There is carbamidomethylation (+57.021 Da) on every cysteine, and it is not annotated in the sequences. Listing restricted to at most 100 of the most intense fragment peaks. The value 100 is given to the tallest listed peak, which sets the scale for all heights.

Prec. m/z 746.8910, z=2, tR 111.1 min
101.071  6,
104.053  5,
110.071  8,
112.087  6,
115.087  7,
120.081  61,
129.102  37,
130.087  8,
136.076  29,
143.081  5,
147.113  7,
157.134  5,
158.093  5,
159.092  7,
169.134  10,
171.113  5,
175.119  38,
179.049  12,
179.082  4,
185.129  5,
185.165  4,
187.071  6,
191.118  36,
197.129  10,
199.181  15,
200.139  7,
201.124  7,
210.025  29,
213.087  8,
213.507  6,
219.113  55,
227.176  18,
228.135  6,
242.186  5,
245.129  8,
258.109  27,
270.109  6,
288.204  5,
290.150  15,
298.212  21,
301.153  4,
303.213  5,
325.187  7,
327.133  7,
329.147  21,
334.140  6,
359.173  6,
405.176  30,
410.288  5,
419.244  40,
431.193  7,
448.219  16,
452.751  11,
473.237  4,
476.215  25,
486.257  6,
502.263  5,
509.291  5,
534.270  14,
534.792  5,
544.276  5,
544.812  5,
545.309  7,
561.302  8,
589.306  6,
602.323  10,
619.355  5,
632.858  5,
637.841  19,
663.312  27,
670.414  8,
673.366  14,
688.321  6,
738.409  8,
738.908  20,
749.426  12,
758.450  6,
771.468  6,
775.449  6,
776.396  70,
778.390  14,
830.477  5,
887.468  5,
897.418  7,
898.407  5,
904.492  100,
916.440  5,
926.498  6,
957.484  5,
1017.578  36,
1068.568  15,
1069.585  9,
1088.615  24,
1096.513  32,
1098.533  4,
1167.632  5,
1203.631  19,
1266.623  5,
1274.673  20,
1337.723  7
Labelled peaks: {"175.12": "y1 +R", "288.20": "y2 +L", "419.24": "y3 +M", "534.27": "y4 +D", "663.31": "y5 +E", "776.40": "y6 +L", "904.49": "y7 +K", "452.75": "y7++", "1017.58": "y8 +I", "509.29": "y8++", "1088.62": "y9 +A", "544.81": "y9++", "1203.63": "y10 +D", "602.32": "y10++", "1274.67": "y11 +A", "637.84": "y11++", "673.37": "y12++ +A", "219.11": "b2 +FA", "290.15": "b3 +A", "405.18": "b4 +D", "476.22": "b5 +A", "830.48": "b8 +IKL", "158.09": "y1-NH3", "887.47": "y7-NH3", "191.12": "a2", "448.22": "a5", "115.09": "internal AA-CO", "143.08": "internal AA", "157.13": "internal AI-CO", "185.13": "internal AI", "187.07": "internal AD", "242.19": "internal IK", "258.11": "internal AAD", "329.15": "internal AADA", "486.26": "internal KLED", "104.05": "imm. M", "112.09": "imm. R-NH3", "120.08": "imm. F"}
Leading candidate: FAADAIKLEDMLR (very strong)
Mods: none
Chemical formula: C66H109N17O20S
Theoretical neutral mass: 1491.7755 Da
Error: -5.4 ppm
Share of listed intensity explained: 59%
Bond coverage: 12 of 12
Precursor neutral mass: 1491.767 Da
Order not shown by the fragments: none

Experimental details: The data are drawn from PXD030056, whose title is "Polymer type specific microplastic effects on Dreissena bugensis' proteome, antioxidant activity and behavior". The sample was sourced from Dreissena rostriformis bugensis. Recorded for this sample: material: digestive gland. Protease: trypsin. Instrument of acquisition: Q Exactive HF-X.